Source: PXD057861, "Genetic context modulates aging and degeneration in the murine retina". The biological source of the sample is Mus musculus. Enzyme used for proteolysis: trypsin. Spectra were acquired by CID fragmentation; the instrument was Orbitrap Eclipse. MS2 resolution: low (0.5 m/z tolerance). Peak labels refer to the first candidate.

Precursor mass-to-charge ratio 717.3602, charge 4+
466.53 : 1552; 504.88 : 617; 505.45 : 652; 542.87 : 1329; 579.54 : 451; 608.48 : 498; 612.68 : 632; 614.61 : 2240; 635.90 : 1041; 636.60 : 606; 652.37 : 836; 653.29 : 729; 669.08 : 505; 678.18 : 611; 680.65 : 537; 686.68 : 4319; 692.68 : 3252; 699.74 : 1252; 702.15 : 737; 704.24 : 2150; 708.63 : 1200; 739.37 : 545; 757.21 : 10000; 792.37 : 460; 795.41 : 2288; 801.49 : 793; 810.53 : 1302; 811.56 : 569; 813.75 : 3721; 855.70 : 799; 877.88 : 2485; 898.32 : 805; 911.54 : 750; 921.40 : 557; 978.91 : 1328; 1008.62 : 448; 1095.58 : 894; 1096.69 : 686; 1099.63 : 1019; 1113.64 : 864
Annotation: 466.53 -> y(3)+; 652.37 -> y(4)+; 810.53 -> y(6)+; 911.54 -> y(7)+; 1113.64 -> y(9)+; 678.18 -> y(11)++; 855.70 -> y(14)++; 579.54 -> b(7)++; 635.90 -> b(8)++; 692.68 -> b(9)++; 757.21 -> b(10)++; 813.75 -> b(11)++; 877.88 -> b(12)++; 978.91 -> b(14)++; 1008.62 -> y(8)-H2O+; 1095.58 -> y(9)-H2O+; 669.08 -> y(11)-H2O++; 811.56 -> y(6)+ M+1; 1096.69 -> y(9)-H2O+ M+1
Peptide candidates:
  (+304.21)-TIHQEDELIEIQSDTGTWYQR (confidence 0.99)
Elemental formula: C119[13C]7H193N31[15N]2O43; Theoretical neutral mass: 2865.4106 Da; Cleavages seen: 10 of 20; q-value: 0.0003; Protein's organism: Mus musculus